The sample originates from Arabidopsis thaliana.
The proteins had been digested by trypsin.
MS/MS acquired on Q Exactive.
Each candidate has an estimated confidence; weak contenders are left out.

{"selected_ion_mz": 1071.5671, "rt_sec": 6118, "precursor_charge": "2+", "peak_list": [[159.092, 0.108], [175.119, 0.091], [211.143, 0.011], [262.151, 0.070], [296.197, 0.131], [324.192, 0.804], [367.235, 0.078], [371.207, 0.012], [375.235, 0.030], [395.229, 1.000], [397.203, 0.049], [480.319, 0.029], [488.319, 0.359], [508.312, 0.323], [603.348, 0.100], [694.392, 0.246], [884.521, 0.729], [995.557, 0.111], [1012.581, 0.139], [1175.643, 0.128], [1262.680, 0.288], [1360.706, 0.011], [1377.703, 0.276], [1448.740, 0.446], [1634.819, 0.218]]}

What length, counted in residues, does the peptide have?
19 residues.

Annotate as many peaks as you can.
175.119 (y1); 262.151 (y2); 375.235 (y3); 488.319 (y4); 603.348 (y5); 884.521 (y8); 1012.581 (y9); 1175.643 (y10); 1262.680 (y11); 1377.703 (y12); 1448.740 (y13); 1634.819 (y14); 324.192 (b3); 395.229 (b4); 508.312 (b5); 694.392 (b6); 995.557 (y9-NH3); 296.197 (a3); 367.235 (a4); 480.319 (a5); 371.207 (internal ALW); 159.092 (imm. W)

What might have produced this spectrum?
{"[Gln->pyro-Glu]-QLVALWADSYQPALDLLSR": 0.99}

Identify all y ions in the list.
y1, y2, y3, y4, y5, y8, y9, y10, y11, y12, y13 and y14.

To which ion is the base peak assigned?
m/z 395.229 is identified as b4, representing the first 4 residues (QLVA), charge 1+.

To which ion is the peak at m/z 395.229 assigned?
The signal at m/z 395.229 corresponds to b4, namely the first 4 residues (QLVA), charge 1+.

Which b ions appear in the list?
b3, b4, b5 and b6.